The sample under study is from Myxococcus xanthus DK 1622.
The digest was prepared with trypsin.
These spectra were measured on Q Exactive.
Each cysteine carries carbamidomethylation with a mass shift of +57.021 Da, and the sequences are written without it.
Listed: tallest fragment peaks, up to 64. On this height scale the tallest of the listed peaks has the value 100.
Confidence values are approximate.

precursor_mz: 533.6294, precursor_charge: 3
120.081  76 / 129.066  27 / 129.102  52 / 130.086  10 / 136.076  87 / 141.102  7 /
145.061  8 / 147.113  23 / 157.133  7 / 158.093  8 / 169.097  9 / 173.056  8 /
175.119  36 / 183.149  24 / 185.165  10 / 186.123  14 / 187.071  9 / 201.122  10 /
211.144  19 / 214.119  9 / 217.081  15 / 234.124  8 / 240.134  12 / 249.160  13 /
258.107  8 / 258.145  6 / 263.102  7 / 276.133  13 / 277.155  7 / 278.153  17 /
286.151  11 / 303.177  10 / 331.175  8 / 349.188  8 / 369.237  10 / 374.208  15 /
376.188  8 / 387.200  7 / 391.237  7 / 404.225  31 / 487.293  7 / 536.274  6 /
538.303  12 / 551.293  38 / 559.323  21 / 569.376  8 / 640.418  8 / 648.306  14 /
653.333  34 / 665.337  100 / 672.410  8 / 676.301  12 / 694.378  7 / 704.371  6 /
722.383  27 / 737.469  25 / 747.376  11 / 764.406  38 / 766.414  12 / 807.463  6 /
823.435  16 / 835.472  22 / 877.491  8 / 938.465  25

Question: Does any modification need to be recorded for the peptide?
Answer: Nope.

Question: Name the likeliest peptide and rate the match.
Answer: GKYPIYLVNFTQR (confidence 0.99)

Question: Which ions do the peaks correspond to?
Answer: 665.337 = y5 | 136.076 = immonium Y | 120.081 = immonium F | 764.406 = y6 | 551.293 = y4 | 175.119 = y1 | 404.225 = y3 | 722.383 = b6 | 183.149 = internal PI-CO | 835.472 = b7 | 559.323 = b5 | 211.144 = internal PI | 374.208 = internal YPI | 186.123 = b2 | 648.306 = y5-NH3 | 249.160 = internal IY-CO | 747.376 = y6-NH3 | 286.151 = y2-NH3 | 303.177 = y2 | 169.097 = b2-NH3 | 214.119 = internal VN | 331.175 = b3-H2O | 877.491 = y7 | 349.188 = b3 | 158.093 = y1-NH3 | 387.200 = y3-NH3 | 277.155 = internal IY | 487.293 = internal PIYL | 704.371 = b6-H2O

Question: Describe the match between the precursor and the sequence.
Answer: m/z (calc) = 533.6278; error = +2.9 ppm.